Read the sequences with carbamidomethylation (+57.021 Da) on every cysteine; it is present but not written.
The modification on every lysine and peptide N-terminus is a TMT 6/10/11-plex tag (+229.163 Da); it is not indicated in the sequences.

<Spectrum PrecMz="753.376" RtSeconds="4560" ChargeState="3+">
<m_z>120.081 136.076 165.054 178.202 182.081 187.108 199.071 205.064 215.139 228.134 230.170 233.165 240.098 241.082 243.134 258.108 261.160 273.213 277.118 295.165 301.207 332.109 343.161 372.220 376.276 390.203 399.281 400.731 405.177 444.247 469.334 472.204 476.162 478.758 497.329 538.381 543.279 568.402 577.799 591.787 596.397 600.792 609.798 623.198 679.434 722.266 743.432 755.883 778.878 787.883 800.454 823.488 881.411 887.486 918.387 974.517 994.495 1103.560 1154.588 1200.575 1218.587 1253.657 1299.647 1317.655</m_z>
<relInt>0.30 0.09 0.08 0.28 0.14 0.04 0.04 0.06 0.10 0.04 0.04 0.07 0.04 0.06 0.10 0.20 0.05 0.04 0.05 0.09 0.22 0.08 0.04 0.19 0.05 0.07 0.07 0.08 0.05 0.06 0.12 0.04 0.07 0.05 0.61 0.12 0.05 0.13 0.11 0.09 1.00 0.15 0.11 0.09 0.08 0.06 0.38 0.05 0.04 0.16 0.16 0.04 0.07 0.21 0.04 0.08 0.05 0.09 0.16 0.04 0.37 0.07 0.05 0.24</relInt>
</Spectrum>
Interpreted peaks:
- 182.08: y1 +Y
- 295.17: y2 +I
- 301.21: b1 +A
- 497.33: b3 +PV
- 596.40: b4 +V
- 743.43: b5 +M[Oxidation]
- 800.45: b6 +G
- 887.49: b7 +S
- 974.52: b8 +S
- 1103.56: b9 +E
- 1218.59: b10 +D
- 1317.66: b11 +V
- 679.43: b5-CH4SO
- 823.49: b7-CH4SO
- 1154.59: b10-CH4SO
- 1200.58: b10-H2O
- 1253.66: b11-CH4SO
- 1299.65: b11-H2O
- 273.21: a1
- 469.33: a3
- 568.40: a4
- 205.06: int M[Oxidation]G
- 215.14: int LE-CO
- 228.13: int VQ
- 233.17: int FL-CO
- 240.10: int QE-H2O
- 243.13: int LE
- 258.11: int QE
- 261.16: int FL
- 277.12: int EF
- 332.11: int SED
- 343.16: int DVQ
- 390.20: int EFL
- 405.18: int QEF
- 472.20: int EDVQ
- 120.08: imm. F
- 136.08: imm. Y
- 230.17: cleaved tag
Interpretation: APVVM[Oxidation]GSSEDVQEFLEIY
Match confidence: very high
Theoretical neutral mass: 2257.1027 Da
Matched intensity: 72%
Backbone bonds with an ion: 12 of 17
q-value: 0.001
Source protein: Fructose-1,6-bisphosphatase 1 (Fbp1, Q9QXD6)
Location: 315-332
Organism: Mus musculus
Order not fixed by the main ion series: P2-V3, Q12-E16

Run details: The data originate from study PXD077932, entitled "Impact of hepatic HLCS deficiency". Sample: Mus musculus. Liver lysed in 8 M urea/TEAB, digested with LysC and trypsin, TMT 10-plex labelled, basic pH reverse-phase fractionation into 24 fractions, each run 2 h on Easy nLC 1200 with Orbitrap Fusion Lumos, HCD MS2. Experimental condition: run type: fraction series; material: liver; genotype: Hlcs floxed; time: 24 h fasted; tmt mix: eGFP-injected control and iCre-injected Hlcs liver knockout; fraction: 18. Protease used: trypsin. Which instrument and fragmentation? Orbitrap Fusion Lumos and HCD.